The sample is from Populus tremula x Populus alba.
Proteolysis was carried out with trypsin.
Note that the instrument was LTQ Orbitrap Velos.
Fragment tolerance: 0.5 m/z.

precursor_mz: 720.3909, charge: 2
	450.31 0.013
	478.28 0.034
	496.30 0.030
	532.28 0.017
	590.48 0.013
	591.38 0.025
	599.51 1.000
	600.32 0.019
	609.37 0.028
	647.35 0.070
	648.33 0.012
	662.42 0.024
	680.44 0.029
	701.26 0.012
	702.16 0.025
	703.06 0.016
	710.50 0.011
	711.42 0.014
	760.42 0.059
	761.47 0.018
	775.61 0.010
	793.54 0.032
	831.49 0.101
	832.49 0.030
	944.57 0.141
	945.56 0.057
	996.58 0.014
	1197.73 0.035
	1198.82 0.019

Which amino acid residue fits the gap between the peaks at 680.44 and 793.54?
Here the gap is 113.10, a match for leucine or isoleucine (L/I) with its residue mass of 113.08.

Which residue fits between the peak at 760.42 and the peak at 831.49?
Gap of 71.07 observed, consistent with residue mass 71.04 for alanine (A).

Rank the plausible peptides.
ELPGVLALDEVER [high]

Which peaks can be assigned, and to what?
478.28 (b5-H2O); 496.30 (b5); 532.28 (y4); 591.38 (b6-H2O); 599.51 (y11++); 609.37 (b6); 647.35 (y5); 648.33 (y5 isotope); 662.42 (b7-H2O); 680.44 (b7); 760.42 (y6); 761.47 (y6 isotope); 793.54 (b8); 831.49 (y7); 832.49 (y7 isotope); 944.57 (y8); 945.56 (y8 isotope); 1197.73 (y11); 1198.82 (y11 isotope)

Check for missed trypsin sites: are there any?
Count: 0.

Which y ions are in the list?
y4, y5, y6, y7, y8 and y11.

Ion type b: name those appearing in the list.
b5, b6, b7 and b8.

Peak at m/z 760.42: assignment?
Ion: y6. m/z: 760.42. Corresponds to the last 6 residues (LDEVER), charge 1+.